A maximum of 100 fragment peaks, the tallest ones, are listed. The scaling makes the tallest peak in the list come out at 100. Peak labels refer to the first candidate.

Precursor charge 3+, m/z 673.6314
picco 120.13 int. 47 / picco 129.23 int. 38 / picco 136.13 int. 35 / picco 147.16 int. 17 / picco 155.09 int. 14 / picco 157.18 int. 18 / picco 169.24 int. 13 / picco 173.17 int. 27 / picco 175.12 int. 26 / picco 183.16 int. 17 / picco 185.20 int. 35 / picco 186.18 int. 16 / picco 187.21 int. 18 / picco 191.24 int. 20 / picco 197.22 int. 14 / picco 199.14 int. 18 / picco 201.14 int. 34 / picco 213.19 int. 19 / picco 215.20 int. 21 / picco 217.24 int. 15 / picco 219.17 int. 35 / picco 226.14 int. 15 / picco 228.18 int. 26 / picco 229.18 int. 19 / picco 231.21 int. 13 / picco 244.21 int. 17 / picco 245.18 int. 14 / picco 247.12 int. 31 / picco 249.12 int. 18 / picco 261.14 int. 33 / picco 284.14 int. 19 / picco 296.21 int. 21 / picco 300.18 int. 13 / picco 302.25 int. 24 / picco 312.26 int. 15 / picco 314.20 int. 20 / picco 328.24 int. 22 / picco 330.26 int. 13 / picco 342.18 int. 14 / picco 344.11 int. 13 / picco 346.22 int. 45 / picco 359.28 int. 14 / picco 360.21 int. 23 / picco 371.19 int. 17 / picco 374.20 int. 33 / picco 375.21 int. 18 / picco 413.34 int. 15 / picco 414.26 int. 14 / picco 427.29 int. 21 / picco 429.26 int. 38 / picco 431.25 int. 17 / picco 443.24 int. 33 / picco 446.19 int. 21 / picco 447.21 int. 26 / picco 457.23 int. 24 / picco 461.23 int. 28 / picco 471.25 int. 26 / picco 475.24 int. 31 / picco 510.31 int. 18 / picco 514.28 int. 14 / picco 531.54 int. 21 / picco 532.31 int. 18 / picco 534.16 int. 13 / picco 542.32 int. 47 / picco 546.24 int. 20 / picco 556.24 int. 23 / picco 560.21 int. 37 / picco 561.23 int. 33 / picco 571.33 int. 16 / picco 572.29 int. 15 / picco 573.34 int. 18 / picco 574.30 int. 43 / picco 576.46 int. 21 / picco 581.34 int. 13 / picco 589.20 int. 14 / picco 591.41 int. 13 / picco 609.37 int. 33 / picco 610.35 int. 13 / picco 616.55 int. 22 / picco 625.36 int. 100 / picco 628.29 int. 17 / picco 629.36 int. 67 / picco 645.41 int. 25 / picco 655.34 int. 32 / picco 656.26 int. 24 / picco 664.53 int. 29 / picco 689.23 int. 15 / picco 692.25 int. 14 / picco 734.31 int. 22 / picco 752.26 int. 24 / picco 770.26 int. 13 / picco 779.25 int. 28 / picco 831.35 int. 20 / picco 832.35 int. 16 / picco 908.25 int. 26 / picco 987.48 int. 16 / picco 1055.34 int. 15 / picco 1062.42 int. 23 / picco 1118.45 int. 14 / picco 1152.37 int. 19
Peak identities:
147.16	y1 +K
261.14	y2 +N
446.19	y4 +AN
692.25	y6 +MD
779.25	y7 +S
908.25	y8 +E
1055.34	y9 +F
1152.37	y10 +P
625.36	y11²⁺ +P
219.17	b2 +FA
770.26	b7
556.24	b10²⁺ +PPF
664.53	b12²⁺ +ES
129.23	y1-H2O
201.14	b2-H2O
431.25	b4-H2O
589.20	b6-H2O
752.26	b7-H2O
655.34	b12-H2O²⁺
120.13	immonium F
136.13	immonium Y
Sequence: FATEASYPPFESMDANNK
Reliability: almost certain
Mods: none
Elemental formula: C89H127N21O31S
Mass error: -0.2 ppm
Share of listed intensity explained: 26%
Bonds covered: 10 of 17
Observed mass: 2017.872 Da

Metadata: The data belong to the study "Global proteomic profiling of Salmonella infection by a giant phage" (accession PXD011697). The sample was sourced from Salmonella phage SPN3US. Proteolysis was carried out with trypsin. Instrument = Orbitrap Fusion Lumos. Fragment masses are of low resolution, good to about 0.5 m/z.